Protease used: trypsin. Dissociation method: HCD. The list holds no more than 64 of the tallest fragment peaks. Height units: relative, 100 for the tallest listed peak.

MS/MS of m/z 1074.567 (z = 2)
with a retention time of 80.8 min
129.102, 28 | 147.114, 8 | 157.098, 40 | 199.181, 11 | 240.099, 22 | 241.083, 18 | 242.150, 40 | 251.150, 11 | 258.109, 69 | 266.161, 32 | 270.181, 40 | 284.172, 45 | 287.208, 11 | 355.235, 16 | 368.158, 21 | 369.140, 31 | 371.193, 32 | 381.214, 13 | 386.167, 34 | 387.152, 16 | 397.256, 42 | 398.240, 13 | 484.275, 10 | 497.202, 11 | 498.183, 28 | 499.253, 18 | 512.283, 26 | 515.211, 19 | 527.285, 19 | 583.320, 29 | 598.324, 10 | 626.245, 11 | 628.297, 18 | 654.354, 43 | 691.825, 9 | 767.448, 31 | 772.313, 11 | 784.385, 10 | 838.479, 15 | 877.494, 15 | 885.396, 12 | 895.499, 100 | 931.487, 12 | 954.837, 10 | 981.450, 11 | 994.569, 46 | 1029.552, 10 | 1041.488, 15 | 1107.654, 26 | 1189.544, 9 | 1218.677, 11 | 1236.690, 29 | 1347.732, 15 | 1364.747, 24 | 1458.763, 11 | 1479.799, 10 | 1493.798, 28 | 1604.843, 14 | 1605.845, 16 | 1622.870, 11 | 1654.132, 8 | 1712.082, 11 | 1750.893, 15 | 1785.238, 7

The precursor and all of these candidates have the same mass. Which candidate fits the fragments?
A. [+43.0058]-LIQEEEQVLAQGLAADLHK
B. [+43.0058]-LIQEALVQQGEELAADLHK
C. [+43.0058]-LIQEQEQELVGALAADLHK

Selected: C, [+43.0058]-LIQEQEQELVGALAADLHK.

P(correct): 99%
Assigned peaks: 129.10 a1 | 147.11 y1 | 157.10 b1 | 240.10 internal QE-H2O | 242.15 internal IQ | 251.15 internal LH | 258.11 internal QE | 266.16 y2-H2O | 270.18 b2 | 284.17 y2 | 368.16 internal QEQ-H2O | 369.14 internal EQE-H2O | 371.19 internal IQE | 381.21 b3-NH3 | 386.17 internal QEQ | 387.15 internal EQE | 397.26 y3 | 398.24 b3 | 499.25 internal IQEQ | 512.28 y4 | 515.21 internal QEQE | 527.29 b4 | 583.32 y5 | 654.35 y6 | 767.45 y7 | 784.39 b6 | 838.48 y8 | 877.49 y9-H2O | 895.50 y9 | 994.57 y10 | 1041.49 b8 | 1107.65 y11 | 1218.68 y12-H2O | 1236.69 y12 | 1347.73 y13-NH3 | 1364.75 y13 | 1493.80 y14 | 1604.84 y15-NH3 | 1605.85 y15-NH3+i | 1750.89 y16